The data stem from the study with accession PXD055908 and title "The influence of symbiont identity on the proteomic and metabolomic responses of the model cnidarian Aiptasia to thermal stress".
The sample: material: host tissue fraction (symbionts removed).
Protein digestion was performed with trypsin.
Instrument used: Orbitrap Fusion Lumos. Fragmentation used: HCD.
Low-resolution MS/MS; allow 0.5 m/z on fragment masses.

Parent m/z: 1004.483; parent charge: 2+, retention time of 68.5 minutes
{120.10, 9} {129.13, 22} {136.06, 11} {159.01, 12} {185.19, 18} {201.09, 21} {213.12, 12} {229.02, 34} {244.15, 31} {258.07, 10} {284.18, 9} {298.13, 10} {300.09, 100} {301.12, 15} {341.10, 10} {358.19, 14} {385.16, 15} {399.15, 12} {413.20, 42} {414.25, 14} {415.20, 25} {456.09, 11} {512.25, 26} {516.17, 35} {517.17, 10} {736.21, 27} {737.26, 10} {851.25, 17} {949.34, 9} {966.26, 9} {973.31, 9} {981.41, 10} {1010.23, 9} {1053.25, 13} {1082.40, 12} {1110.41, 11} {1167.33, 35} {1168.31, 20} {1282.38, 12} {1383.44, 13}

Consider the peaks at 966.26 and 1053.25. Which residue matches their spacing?
Peak-to-peak difference 86.99; matches serine (S), residue mass 87.03.

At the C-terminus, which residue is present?
It is lysine (K).

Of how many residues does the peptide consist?
It has 20 residues.

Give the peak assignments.
358.19 is y3 +PNK | 415.20 is y4 +G | 516.17 is y5 +T | 736.21 is y7 +GY | 851.25 is y8 +D | 966.26 is y9 +D | 1053.25 is y10 +S | 1110.41 is y11 +G | 1167.33 is y12 +G | 1282.38 is y13 +D | 1383.44 is y14 +T | 229.02 is b2 +DI | 300.09 is b3 +A | 413.20 is b4 +I | 512.25 is b5 +V | 341.10 is y3-NH3 | 949.34 is y9-NH3 | 201.09 is a2 | 385.16 is a4 | 136.06 is imm. Y | 414.25 is b4 iso1 | 517.17 is y5 iso1 | 737.26 is y7 iso1 | 1168.31 is y12 iso1

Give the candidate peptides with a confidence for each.
DIAIVLTDGGSDDGYTGPNK (99%)

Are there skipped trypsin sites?
No site was missed.

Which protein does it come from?
VWFA domain-containing protein (A0A913XSJ3), residues 232 to 251.

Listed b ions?
b2, b3, b4 and b5.

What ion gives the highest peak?
m/z 300.09 is identified as b3, representing the first 3 residues (DIA), charge 1+.